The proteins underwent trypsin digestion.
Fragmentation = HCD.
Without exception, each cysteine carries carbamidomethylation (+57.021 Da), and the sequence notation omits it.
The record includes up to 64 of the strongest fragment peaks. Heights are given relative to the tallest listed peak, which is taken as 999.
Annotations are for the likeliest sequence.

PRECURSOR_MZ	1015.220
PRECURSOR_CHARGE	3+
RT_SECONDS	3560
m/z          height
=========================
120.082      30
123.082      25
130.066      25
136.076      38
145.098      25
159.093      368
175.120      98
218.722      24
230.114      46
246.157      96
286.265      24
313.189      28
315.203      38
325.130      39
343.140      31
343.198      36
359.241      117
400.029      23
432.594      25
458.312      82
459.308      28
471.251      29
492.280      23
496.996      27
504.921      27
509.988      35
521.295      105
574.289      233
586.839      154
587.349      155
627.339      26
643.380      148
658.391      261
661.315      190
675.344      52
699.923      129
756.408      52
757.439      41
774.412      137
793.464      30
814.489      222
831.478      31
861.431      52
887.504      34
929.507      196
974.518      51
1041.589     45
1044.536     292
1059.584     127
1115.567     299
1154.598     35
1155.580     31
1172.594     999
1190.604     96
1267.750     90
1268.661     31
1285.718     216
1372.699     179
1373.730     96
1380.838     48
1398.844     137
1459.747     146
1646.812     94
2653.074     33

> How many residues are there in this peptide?
A total of 31 residues.

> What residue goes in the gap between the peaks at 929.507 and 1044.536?
The gap equals 115.029 and corresponds to aspartate (D), which has a residue mass of 115.027.

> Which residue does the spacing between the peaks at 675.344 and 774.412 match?
The gap comes to 99.068. The residue that fits is valine (V), residue mass 99.068.

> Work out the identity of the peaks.
175.12 y(1), 246.16 y(2), 359.24 y(3), 458.31 y(4), 587.35 y(5), 658.39 y(6), 814.49 y(8), 929.51 y(9), 1044.54 y(10), 1115.57 y(11), 1172.59 y(12), 1372.70 y(14), 1459.75 y(15), 230.11 b(3), 343.20 b(4), 471.25 b(6), 675.34 b(8), 774.41 b(9), 887.50 b(10), 1059.58 b(12), 1398.84 b(15), 1154.60 y(12)-H2O, 1155.58 y(12)-NH3, 1268.66 y(13)-NH3, 756.41 b(9)-H2O, 1041.59 b(12)-H2O, 1267.75 b(14)-H2O, 1380.84 b(15)-H2O, 145.10 a(2), 315.20 a(4), 120.08 imm. F, 159.09 imm. W

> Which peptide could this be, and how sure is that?
TAGLGAGFVLTALLLWSSLGADDGVAEVLAR
Estimated confidence: 99%
Competing matches: none close

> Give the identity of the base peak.
m/z 1172.594 represents y(12), namely the last 12 residues (GADDGVAEVLAR), charge 1+.

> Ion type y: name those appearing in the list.
y1, y2, y3, y4, y5, y6, y8, y9, y10, y11, y12, y14 and y15.